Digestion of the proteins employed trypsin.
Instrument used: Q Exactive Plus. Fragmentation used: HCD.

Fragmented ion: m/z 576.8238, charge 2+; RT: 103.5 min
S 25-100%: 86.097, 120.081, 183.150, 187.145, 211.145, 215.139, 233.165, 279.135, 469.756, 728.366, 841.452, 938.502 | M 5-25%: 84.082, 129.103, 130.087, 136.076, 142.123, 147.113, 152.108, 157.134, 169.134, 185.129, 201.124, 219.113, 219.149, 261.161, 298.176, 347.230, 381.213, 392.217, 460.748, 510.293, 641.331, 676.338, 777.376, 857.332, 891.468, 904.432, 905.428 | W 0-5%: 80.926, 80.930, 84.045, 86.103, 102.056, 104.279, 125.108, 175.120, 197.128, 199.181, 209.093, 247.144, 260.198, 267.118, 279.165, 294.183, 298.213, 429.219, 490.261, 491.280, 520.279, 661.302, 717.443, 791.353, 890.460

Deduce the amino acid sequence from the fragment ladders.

Precursor m/z 576.8238 at 2+ works out to 1151.633 Da neutral mass.

The y series is read from the C-terminus and starts from water plus a proton (19.018):
y1 147.113: +128.095 = K
y2 260.198: +113.085 = L/I
y3 347.230: +87.032 = S
y4 510.293: +163.063 = Y
y5 641.331: +131.038 = M
y6 728.366: +87.035 = S
y7 841.452: +113.086 = L/I
y8 938.502: +97.050 = P
Beyond the last y ion, up to the whole peptide (MH+): 214.14 = a gap that fits L/I + T (order open)

Reading, N- to C-terminus: {214.14}PLSMYSLK (unresolved stretches are given as masses). L = Leu or Ile.

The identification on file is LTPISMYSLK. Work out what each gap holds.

214.14 = LT (calculated 214.132)
Calculated mass 1151.626 Da; observed 1151.633 Da.

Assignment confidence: 0.99
Annotation:
728.366: y6
86.097: L/I immonium
183.150: internal PI-CO
469.756: y8++
938.502: y8
187.145: a2
215.139: b2
211.145: internal PI
841.452: y7
129.103: y1-H2O
136.076: Y immonium
147.113: y1
84.082: K-NH3 immonium
130.087: y1-NH3
641.331: y5
347.230: y3
510.293: y4
298.176: internal PIS
460.748: y8-H2O++
201.124: internal IS
260.198: y2
197.128: b2-H2O
520.279: y9++
429.219: internal PISM
294.183: b3-H2O